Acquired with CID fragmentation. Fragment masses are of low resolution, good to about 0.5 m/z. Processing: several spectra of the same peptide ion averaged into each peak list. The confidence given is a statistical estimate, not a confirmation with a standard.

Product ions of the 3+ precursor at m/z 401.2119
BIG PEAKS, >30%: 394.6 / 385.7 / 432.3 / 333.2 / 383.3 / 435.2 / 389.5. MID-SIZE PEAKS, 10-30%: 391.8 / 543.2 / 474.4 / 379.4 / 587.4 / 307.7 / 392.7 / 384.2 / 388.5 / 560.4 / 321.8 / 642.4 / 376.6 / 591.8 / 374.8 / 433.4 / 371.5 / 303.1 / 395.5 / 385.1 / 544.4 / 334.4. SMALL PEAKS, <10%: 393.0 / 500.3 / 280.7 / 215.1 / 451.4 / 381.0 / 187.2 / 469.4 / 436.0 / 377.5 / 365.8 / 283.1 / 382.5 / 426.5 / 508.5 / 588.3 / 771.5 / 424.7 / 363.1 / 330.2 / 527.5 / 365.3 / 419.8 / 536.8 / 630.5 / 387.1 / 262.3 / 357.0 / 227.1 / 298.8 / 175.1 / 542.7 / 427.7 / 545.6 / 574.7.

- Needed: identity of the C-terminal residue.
  It is lysine (K).

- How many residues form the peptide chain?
  Number of residues: 10.

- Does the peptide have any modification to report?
  Nope.

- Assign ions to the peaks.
  * 333.2 = y3 +GEK
* 432.3 = y4 +V
* 560.4 = y5 +Q
* 280.7 = y5(2+)
* 330.2 = y6(2+) +V
* 642.4 = b5
* 385.7 = b6(2+) +Q
* 435.2 = b7(2+) +V
* 433.4 = y4 isotope

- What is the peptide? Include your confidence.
  LHYEVQVGEK 0.99

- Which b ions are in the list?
  b5, b6 and b7.

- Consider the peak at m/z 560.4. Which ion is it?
  The ion y5 accounts for m/z 560.4: the last 5 residues (QVGEK), charge 1+.